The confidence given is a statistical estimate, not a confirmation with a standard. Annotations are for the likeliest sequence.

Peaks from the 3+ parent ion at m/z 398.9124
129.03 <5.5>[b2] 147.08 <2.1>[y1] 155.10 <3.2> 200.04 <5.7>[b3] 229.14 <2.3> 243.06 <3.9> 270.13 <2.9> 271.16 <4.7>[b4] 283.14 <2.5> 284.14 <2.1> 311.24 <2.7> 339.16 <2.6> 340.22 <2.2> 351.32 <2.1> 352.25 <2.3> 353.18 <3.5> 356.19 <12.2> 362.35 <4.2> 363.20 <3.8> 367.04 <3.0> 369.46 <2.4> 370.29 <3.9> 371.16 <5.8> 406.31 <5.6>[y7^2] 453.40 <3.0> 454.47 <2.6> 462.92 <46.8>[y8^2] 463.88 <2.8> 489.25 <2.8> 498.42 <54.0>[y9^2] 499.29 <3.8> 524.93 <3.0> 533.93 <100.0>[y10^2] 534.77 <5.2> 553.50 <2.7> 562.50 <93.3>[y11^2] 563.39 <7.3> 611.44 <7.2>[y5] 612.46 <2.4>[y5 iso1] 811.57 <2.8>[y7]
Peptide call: AGAALSITHLLK, probability 0.99
Mods: none
Share of listed intensity explained: 77%
Backbone bonds with an ion: 7 of 11
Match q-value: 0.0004
Organism: Mesomycoplasma hyopneumoniae

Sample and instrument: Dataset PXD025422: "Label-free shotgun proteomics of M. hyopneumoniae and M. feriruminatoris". The study's record names Mesomycoplasma hyopneumoniae 232 and Mycoplasma feriruminatoris. Sample conditions: strain: 232; material: cells; medium: Hayflick medium without glucose with 0.5% sodium pyruvate; time: 48 h growth. Proteins were subjected to digestion with trypsin. Instrument: LTQ Orbitrap Velos, CID. Fragment m/z values are accurate only to about 0.5.